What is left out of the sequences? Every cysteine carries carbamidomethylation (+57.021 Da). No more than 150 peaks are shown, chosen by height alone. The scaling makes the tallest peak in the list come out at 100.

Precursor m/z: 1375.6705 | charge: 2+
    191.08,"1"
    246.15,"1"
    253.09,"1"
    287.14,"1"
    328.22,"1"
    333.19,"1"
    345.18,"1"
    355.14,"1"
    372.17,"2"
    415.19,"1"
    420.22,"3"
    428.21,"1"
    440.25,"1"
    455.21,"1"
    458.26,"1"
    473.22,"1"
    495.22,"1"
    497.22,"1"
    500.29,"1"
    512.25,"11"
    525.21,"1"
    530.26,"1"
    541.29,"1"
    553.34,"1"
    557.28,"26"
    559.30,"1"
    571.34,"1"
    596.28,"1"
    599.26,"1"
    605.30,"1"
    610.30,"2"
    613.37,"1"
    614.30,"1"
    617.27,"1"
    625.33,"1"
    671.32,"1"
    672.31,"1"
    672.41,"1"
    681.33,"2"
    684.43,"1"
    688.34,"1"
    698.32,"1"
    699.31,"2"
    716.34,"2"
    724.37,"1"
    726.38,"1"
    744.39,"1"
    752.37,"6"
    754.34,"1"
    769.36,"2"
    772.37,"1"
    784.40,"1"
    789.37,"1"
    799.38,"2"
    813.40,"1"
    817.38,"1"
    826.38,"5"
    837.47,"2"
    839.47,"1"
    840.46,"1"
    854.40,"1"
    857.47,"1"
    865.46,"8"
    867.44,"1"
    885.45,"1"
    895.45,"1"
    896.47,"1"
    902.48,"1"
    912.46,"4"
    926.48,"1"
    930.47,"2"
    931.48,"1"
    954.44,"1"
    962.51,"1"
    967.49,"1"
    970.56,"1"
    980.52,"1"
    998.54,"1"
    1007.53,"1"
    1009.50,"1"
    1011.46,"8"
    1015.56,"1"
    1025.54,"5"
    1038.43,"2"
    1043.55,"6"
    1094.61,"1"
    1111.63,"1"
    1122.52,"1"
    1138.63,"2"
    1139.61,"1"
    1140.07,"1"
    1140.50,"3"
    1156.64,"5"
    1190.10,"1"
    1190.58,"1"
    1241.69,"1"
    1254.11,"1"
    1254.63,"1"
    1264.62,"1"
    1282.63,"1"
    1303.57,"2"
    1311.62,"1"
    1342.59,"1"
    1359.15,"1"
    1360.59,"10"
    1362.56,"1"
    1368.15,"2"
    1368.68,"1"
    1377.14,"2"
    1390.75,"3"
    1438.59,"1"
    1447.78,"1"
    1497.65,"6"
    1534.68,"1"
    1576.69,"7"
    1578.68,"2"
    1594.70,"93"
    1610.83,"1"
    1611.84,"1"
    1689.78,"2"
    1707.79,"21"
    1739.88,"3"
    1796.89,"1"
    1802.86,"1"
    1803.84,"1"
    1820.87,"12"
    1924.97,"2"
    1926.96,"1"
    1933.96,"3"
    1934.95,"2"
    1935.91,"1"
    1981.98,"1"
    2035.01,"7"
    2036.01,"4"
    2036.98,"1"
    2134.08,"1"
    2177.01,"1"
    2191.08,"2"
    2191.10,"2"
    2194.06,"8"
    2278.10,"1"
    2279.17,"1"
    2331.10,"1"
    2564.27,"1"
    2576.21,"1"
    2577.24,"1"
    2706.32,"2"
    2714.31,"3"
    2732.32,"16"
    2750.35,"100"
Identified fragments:
| m/z | ion |
|---|---|
| 246.15 | y2 +AR |
| 333.19 | y3 +S |
| 420.22 | y4 +S |
| 557.28 | y5 +H |
| 672.31 | y6 +D |
| 769.36 | y7 +P |
| 826.38 | y8 +G |
| 954.44 | y9 +Q |
| 1011.46 | y10 +G |
| 1140.50 | y11 +E |
| 1303.57 | y12 +Y |
| 1360.59 | y13 +G |
| 1497.65 | y14 +H |
| 1594.70 | y15 +P |
| 1707.79 | y16 +L |
| 854.40 | y16^2+ |
| 1820.87 | y17 +L |
| 1933.96 | y18 +L |
| 967.49 | y18^2+ |
| 2035.01 | y19 +T |
| 2134.08 | y20 +V |
| 2191.08 | y21 +G |
| 1190.10 | y23^2+ +TS |
| 1254.11 | y24^2+ +Q |
| 2564.27 | y25 +G |
| 1282.63 | y25^2+ |
| 372.17 | b3 +WGQ |
| 473.22 | b4 +T |
| 617.27 | b6 +SG |
| 716.34 | b7 +V |
| 817.38 | b8 +T |
| 930.47 | b9 +L |
| 1043.55 | b10 +L |
| 1156.64 | b11 +L |
| 1390.75 | b13 +PH |
| 1447.78 | b14 +G |
| 1610.83 | b15 +Y |
| 1739.88 | b16 +E |
| 1796.89 | b17 +G |
| 1924.97 | b18 +Q |
| 1981.98 | b19 +G |
| 2194.06 | b21 +PD |
| 2576.21 | b25 |
| 1342.59 | y13-H2O |
| 1576.69 | y15-H2O |
| 1689.78 | y16-H2O |
| 1802.86 | y17-H2O |
| 1803.84 | y17-NH3 |
| 1009.50 | y19-NH3^2+ |
| 355.14 | b3-NH3 |
| 455.21 | b4-H2O |
| 599.26 | b6-H2O |
| 698.32 | b7-H2O |
| 699.31 | b7-NH3 |
| 799.38 | b8-H2O |
| 912.46 | b9-H2O |
| 1025.54 | b10-H2O |
| 1138.63 | b11-H2O |
| 1139.61 | b11-NH3 |
| 688.34 | a7 |
| 902.48 | a9 |
| 1015.56 | a10 |
| 2750.35 | p |
| 253.09 | internal DH |
| 287.14 | internal GQT |
| 328.22 | internal TLL |
| 345.18 | internal TSGV |
| 1611.84 | b15 isotope |
| 2036.01 | y19 isotope |
Candidates, best first:
1) WGQTSGVTLLLPHGYEGQGPDHSSAR - near certain
Elemental formula: C120H180N36O39; Bond coverage: 25 of 25; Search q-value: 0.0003; Source protein: Multifunctional 2-oxoglutarate metabolism enzyme (kgd, A0ABY3YYC2); Location: 1050-1075; Taxon: Streptomyces rimosus; Residues whose order the peaks leave open: none

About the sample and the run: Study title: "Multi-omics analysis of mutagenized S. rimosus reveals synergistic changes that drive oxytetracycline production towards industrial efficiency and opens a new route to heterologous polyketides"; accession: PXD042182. This one is from Streptomyces rimosus subsp. rimosus. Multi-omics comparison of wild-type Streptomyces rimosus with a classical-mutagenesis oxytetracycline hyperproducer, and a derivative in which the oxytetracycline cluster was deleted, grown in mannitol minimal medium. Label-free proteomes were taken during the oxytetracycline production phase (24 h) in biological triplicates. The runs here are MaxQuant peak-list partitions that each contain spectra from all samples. Experimental condition: material: cells. Proteolysis was carried out with trypsin. Acquisition instrument: Q Exactive HF. Note that fragments of known charge are reported as if singly charged.